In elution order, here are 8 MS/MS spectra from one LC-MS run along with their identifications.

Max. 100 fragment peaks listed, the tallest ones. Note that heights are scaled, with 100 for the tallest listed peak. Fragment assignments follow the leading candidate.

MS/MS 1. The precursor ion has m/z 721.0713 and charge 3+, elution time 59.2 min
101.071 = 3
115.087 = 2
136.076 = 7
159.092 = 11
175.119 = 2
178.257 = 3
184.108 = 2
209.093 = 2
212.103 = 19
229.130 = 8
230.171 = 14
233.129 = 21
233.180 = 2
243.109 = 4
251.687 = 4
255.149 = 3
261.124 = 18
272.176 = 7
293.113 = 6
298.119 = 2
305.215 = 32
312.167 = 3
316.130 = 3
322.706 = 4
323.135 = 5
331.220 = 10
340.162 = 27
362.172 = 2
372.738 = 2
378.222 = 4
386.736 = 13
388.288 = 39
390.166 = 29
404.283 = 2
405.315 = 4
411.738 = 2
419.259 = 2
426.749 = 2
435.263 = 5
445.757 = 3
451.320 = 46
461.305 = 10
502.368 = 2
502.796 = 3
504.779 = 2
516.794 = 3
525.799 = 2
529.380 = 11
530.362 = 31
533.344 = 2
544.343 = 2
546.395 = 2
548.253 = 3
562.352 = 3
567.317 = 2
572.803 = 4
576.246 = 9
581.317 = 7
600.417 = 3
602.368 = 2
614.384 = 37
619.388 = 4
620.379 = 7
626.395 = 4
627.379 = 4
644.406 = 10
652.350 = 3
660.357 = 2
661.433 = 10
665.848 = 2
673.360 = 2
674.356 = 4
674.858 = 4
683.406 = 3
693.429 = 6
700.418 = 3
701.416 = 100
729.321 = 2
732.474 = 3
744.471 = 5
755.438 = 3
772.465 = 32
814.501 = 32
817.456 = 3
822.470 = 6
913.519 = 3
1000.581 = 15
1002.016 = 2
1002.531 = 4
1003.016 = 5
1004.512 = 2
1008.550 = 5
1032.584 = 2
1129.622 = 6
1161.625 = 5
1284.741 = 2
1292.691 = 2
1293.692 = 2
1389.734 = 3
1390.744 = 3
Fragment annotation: 101.071 Imm-Q | 136.076 Imm-Y | 159.092 Imm-W | 184.108 int. PN-28 | 212.103 int. PN | 233.129 int. PY-28 | 243.109 int. NQ | 261.124 int. PY | 293.113 int. YE | 298.119 int. EW-18 | 305.215 intact tag | 316.130 int. EW | 322.706 b3^2+ | 340.162 int. PNQ | 378.222 b4-17^2+ | 386.736 b4^2+ | 390.166 int. PYE | 405.315 a1 | 426.749 b5-17^2+ | 435.263 b5^2+ | 451.320 y1 | 502.368 a2 | 516.794 b6^2+ | 530.362 b2 | 572.803 b7-17^2+ | 576.246 int. PYEW | 581.317 b7^2+ | 614.384 y2 | 626.395 b3-18 | 627.379 b3-17 | 644.406 b3 | 665.848 b8-17^2+ | 674.356 b8^2+ | 674.858 b8^2+ isotope | 683.406 y3-18 | 701.416 y3 | 729.321 int. PNQPYE | 744.471 a4 | 755.438 b4-17 | 772.465 b4 | 814.501 y4 | 1000.581 y5 | 1032.584 b6 | 1129.622 y6 | 1161.625 b7 | 1292.691 y7 | 1293.692 y7 isotope | 1389.734 y8 | 1390.744 y8 isotope
Best candidate: K[+304.2071]PNQPYEWISYK[+304.2071]
Match confidence: very likely
Could also be: [+304.2071]-KPNQPYEWISYK[+304.2071] (long shot)
PTMs: a TMTpro tag on K1 and a TMTpro tag on K12
Elemental formula: C90[13C]14H155N19[15N]4O26
Theoretical neutral mass: 2160.1865 Da
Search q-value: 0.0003
Protein's organism: Mus musculus

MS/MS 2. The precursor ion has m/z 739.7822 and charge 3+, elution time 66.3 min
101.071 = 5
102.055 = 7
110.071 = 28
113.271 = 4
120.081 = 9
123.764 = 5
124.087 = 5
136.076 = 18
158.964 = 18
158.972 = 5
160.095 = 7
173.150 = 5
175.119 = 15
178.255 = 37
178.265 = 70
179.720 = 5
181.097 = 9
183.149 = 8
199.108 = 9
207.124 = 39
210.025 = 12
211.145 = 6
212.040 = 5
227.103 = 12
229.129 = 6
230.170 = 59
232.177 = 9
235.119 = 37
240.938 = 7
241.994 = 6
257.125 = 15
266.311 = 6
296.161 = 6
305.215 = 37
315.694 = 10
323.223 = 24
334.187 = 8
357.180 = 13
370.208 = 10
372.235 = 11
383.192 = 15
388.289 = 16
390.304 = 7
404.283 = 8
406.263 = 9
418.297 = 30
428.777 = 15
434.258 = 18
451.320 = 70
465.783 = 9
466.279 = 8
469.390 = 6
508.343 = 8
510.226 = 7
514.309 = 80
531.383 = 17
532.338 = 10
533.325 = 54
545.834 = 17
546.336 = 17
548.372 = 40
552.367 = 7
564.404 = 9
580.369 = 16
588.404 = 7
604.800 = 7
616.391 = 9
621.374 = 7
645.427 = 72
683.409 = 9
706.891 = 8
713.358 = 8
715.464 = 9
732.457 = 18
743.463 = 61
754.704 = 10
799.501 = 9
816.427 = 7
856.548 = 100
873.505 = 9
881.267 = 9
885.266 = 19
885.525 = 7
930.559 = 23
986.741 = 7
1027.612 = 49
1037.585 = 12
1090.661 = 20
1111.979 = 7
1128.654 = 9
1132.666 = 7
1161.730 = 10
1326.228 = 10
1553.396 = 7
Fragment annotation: 102.055 Imm-E | 110.071 Imm-H | 181.097 int. PT-18 | 183.149 int. PL-28 | 199.108 int. PT | 207.124 int. PH-28 | 211.145 int. PL | 235.119 int. PH | 296.161 int. PPT | 305.215 intact tag | 334.187 int. PHV | 383.192 int. PPTS | 406.263 a1 | 434.258 b1 | 451.320 y1 | 465.783 y6^2+ | 514.309 y7^2+ | 533.325 b2 | 545.834 b7^2+ | 546.336 b7^2+ isotope | 548.372 y2 | 645.427 y3 | 683.409 b10-18^2+ | 715.464 a4 | 732.457 y4 | 743.463 b4 | 856.548 b5 | 930.559 y6 | 1027.612 y7 | 1090.661 b7
Best candidate: [+304.2071]-EVPLLPHVPPTSPPK[+304.2071] via the M+1 peak
Match confidence: near certain
PTMs: a TMTpro tag on the N-terminus and a TMTpro tag on K15
Elemental formula: C92[13C]14H172N20[15N]4O26
Theoretical neutral mass: 2215.3226 Da
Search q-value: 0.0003
Protein's organism: Mus musculus

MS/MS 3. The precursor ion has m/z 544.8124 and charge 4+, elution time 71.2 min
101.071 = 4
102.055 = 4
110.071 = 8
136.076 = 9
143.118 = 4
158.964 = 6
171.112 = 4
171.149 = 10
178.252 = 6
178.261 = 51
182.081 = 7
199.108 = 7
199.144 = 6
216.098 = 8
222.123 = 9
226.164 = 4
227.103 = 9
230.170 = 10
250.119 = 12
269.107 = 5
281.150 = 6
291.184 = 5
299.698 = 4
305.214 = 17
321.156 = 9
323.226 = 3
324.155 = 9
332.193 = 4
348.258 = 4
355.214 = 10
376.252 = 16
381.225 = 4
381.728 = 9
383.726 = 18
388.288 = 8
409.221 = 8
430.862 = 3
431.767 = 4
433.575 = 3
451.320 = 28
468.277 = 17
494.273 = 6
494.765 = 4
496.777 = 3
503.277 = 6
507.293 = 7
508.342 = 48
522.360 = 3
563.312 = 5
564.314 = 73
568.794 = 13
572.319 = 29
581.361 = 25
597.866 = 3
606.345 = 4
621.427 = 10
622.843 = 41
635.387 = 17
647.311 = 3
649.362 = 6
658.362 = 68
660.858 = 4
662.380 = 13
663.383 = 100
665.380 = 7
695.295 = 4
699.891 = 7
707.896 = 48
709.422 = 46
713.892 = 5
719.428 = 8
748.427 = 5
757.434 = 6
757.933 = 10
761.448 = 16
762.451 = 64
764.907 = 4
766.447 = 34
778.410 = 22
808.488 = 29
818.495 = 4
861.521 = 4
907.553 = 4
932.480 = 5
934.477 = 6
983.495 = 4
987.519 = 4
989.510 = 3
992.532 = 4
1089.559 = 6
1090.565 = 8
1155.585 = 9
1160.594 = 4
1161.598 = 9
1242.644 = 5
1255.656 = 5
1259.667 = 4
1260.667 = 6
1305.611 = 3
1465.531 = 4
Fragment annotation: 143.118 int. VA-28 | 171.112 int. VA | 171.149 int. VV-28 | 199.144 int. VV | 216.098 int. NT | 226.164 y1^2+ | 305.214 intact tag | 348.258 a1 | 376.252 b1 | 451.320 y1 | 494.273 y6^2+ | 507.293 b2 | 508.342 y2 | 563.312 y8-18^2+ | 564.314 b3 | 572.319 y8^2+ | 621.427 y3 | 622.843 y9^2+ | 635.387 a4 | 649.362 y10-18^2+ | 658.362 y10^2+ | 663.383 b4 | 707.896 y11^2+ | 748.427 y12-18^2+ | 757.434 y12^2+ | 757.933 y12^2+ isotope | 762.451 b5 | 861.521 b6
Best candidate: [+304.2071]-AMGVVVATGVNTEIGK[+304.2071] with a sodium ion in place of a proton (+21.982 Da); the site is not settled
Match confidence: very likely
Protein's organism: Mus musculus

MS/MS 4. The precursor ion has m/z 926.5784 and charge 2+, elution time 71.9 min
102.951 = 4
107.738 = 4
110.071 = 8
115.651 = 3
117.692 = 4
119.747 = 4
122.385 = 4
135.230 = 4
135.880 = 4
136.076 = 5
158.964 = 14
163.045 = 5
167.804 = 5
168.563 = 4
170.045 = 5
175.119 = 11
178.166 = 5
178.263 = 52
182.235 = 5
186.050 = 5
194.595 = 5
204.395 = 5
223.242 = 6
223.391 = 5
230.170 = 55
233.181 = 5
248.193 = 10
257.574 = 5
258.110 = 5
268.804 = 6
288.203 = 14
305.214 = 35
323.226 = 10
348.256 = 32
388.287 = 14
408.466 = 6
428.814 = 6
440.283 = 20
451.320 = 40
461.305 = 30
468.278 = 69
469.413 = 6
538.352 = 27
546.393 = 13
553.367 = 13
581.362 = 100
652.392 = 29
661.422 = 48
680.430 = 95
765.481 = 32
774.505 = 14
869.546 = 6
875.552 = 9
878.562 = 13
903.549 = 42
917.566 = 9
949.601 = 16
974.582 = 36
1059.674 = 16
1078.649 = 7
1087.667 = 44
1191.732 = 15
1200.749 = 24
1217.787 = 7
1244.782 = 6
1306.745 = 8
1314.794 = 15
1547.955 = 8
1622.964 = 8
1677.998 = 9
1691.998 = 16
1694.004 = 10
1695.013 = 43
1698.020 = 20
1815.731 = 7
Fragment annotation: 305.214 intact tag | 451.320 y1 | 538.352 y2 | 546.393 b2 | 652.392 y3 | 661.422 b3 | 765.481 y4 | 774.505 b4 | 875.552 a5 | 878.562 y5 | 903.549 b5 | 917.566 p-18^2+ | 949.601 y6 | 974.582 b6 | 1059.674 a7 | 1078.649 y7 | 1087.667 b7 | 1191.732 y8 | 1200.749 b8 | 1306.745 y9 | 1314.794 b9
Best candidate: LK[+304.2071]DLEALLNSK[+304.2071]
Match confidence: near certain
PTMs: a TMTpro tag on K2 and a TMTpro tag on K11
Elemental formula: C71[13C]14H148N16[15N]4O24
Theoretical neutral mass: 1851.1326 Da
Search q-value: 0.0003
Protein's organism: Mus musculus

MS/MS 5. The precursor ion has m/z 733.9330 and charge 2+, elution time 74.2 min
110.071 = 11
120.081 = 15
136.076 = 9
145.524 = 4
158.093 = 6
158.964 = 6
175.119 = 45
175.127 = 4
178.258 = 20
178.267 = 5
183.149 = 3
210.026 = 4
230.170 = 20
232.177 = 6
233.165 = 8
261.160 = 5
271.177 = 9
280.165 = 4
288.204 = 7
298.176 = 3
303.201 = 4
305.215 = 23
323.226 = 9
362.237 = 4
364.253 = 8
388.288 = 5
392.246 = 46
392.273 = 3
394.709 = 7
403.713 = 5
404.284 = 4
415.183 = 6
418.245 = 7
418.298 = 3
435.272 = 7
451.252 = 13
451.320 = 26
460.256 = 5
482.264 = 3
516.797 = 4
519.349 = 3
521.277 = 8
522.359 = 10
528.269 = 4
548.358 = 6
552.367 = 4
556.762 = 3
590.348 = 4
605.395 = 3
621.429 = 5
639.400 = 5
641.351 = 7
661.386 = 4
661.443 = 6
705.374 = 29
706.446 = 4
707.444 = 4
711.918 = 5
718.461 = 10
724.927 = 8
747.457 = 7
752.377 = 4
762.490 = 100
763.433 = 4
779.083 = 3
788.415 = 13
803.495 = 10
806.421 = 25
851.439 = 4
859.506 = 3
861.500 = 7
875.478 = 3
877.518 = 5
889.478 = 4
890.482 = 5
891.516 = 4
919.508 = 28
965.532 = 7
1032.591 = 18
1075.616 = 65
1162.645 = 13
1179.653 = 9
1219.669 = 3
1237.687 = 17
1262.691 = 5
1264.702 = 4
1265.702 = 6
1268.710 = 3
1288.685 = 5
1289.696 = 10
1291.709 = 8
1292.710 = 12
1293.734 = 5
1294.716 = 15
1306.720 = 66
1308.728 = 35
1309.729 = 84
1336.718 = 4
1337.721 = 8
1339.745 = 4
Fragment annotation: 120.081 Imm-F | 158.093 y1-17 | 175.119 y1 | 233.165 int. LF-28 | 261.160 int. LF | 271.177 y2-17 | 288.204 y2 | 305.215 intact tag | 364.253 a1 | 392.246 b1 | 415.183 int. PTDT | 418.245 y3-17 | 435.272 y3 | 528.269 int. PTDTI | 548.358 y4 | 590.348 b3 | 641.351 int. PTDTIL | 661.443 y5 | 705.374 b4 | 724.927 p-18^2+ | 762.490 y6 | 788.415 b5-18 | 806.421 b5 | 859.506 y7-18 | 877.518 y7 | 891.516 a6 | 919.508 b6 | 1032.591 b7 | 1075.616 y9 | 1179.653 b8
Best candidate: [+304.2071]-SPTDTILFIR
Match confidence: near certain
PTMs: a TMTpro tag on the N-terminus
Elemental formula: C61[13C]7H112N14[15N]2O19
Theoretical neutral mass: 1465.8465 Da
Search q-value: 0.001
Protein's organism: Mus musculus
Termini: one end was not made by the enzyme

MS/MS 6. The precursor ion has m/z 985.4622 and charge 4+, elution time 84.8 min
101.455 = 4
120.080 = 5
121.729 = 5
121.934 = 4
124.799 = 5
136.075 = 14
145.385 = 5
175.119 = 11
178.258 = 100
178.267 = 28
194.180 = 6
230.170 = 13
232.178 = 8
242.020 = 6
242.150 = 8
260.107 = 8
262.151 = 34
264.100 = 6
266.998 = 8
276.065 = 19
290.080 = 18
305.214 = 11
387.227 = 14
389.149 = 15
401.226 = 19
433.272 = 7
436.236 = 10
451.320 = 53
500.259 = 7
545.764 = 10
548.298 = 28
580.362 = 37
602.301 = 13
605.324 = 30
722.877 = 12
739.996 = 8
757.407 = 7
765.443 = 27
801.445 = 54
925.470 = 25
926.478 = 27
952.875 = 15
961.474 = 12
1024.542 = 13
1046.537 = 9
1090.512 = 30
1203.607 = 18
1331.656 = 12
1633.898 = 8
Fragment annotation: 136.075 Imm-Y | 242.150 int. LQ | 260.107 int. VC[+57.0215] | 276.065 int. C[+57.0215]D | 290.080 int. C[+57.0215]E | 305.214 intact tag | 389.149 int. VC[+57.0215]E | 433.272 b1 | 451.320 y1 | 548.298 b2 | 580.362 y2 | 605.324 b3 | 765.443 y4 | 801.445 b5 | 925.470 y5 | 926.478 y5 isotope | 961.474 b6 | 1024.542 y6 | 1090.512 b7 | 1203.607 b8 | 1331.656 b9
Best candidate: [+304.2071]-QDGPVC[+57.0215]ELQIC[+57.0215]DLAVEDAGEYSC[+57.0215]VC[+57.0215]GQEK[+304.2071] via the M+1 peak
Match confidence: very likely
PTMs: a TMTpro tag on the N-terminus, carbamidomethylation on C6, carbamidomethylation on C11, carbamidomethylation on C23, carbamidomethylation on C25 and a TMTpro tag on K29
Elemental formula: C151[13C]14H263N39[15N]4O59S4
Theoretical neutral mass: 3936.8135 Da
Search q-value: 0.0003
Protein's organism: Mus musculus

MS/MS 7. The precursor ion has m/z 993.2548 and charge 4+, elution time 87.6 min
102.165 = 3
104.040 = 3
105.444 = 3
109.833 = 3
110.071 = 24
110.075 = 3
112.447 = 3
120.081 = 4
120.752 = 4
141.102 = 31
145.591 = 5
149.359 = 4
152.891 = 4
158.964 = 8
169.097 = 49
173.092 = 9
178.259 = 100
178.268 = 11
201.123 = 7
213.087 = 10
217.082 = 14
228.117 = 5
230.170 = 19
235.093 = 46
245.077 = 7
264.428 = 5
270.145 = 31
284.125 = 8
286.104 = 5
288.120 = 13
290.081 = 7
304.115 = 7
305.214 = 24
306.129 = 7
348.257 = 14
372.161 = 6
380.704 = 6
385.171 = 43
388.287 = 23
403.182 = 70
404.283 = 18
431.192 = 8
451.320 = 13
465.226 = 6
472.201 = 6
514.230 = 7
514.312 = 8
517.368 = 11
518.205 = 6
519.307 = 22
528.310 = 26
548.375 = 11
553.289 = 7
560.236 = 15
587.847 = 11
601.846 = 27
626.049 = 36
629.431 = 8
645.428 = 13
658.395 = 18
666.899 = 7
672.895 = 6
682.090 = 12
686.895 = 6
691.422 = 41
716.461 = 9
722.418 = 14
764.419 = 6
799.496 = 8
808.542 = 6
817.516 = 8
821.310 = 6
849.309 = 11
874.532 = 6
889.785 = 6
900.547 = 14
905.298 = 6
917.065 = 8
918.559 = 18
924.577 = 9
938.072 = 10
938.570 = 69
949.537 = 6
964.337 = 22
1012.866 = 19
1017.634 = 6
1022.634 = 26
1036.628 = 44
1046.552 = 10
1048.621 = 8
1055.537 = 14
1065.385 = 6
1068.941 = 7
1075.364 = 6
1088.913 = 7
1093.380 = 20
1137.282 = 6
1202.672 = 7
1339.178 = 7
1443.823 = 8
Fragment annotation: 110.071 Imm-H | 120.081 Imm-F | 141.102 int. PA-28 | 169.097 int. PA | 173.092 int. AT | 201.123 int. VT | 213.087 int. DP | 217.082 y2-18 | 235.093 y2 | 245.077 int. ED | 270.145 int. PAT | 284.125 int. DPA | 286.104 int. TSD-18 | 288.120 y3-18 | 290.081 int. EC[+57.0215] | 304.115 int. TSD | 305.214 intact tag | 306.129 y3 | 385.171 y4-18 | 403.182 y4 | 404.283 b1 | 431.192 int. PGFE | 517.368 b2 | 518.205 y5 | 519.307 b7-18^2+ | 528.310 b7^2+ | 560.236 int. PGFEE | 601.846 b8^2+ | 626.049 b11^3+ | 629.431 int. K[+304.2071]PV | 645.428 b3 | 658.395 b9^2+ | 691.422 b13^3+ | 716.461 b4 | 722.418 b10^2+ | 799.496 b5-18 | 817.516 b5 | 900.547 b6-18 | 918.559 b6 | 938.570 b11^2+ | 1036.628 b13^2+ | 1055.537 b22^3+ | 1443.823 b10
Best candidate: [+304.2071]-VIQATTHFLQK[+304.2071]PVPGFEEC[+57.0215]EDEVTSDPATD via the M+1 peak
Match confidence: near certain
PTMs: a TMTpro tag on the N-terminus, a TMTpro tag on K11 and carbamidomethylation on C19
Elemental formula: C162[13C]14H272N38[15N]4O59S
Theoretical neutral mass: 3967.9647 Da
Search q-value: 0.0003
Protein's organism: Mus musculus

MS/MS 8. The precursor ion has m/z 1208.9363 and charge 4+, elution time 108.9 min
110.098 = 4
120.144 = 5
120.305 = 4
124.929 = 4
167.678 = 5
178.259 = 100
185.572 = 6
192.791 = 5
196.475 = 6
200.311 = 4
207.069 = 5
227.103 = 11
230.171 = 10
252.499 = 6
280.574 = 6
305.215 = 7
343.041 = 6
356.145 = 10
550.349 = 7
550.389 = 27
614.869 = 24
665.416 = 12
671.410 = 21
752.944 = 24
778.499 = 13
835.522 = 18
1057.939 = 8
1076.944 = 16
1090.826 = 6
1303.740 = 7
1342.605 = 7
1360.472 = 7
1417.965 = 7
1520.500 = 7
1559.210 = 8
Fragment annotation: 305.215 intact tag | 356.145 int. PEE | 550.349 b5^2+ | 550.389 y2 | 614.869 b6^2+ | 665.416 y3 | 671.410 b7^2+ | 752.944 b8^2+ | 778.499 y4 | 835.522 y5 | 1303.740 y9
Best candidate: [+304.2071]-AGPHK[+304.2071]EIYPYVIQELRPTLNELGISTPEELGLDK[+304.2071]V via the M+1 peak
Match confidence: very likely
PTMs: a TMTpro tag on the N-terminus, a TMTpro tag on K5 and a TMTpro tag on K34
Elemental formula: C202[13C]21H359N47[15N]6O64
Theoretical neutral mass: 4830.6993 Da
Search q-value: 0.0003
Protein's organism: Mus musculus

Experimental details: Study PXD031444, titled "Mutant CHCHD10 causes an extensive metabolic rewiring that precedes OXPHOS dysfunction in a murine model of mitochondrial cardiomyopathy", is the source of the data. The sample originates from Mus musculus. The sample: material: heart. Protease used: trypsin. Fragmentation: HCD; instrument: Orbitrap Fusion Lumos.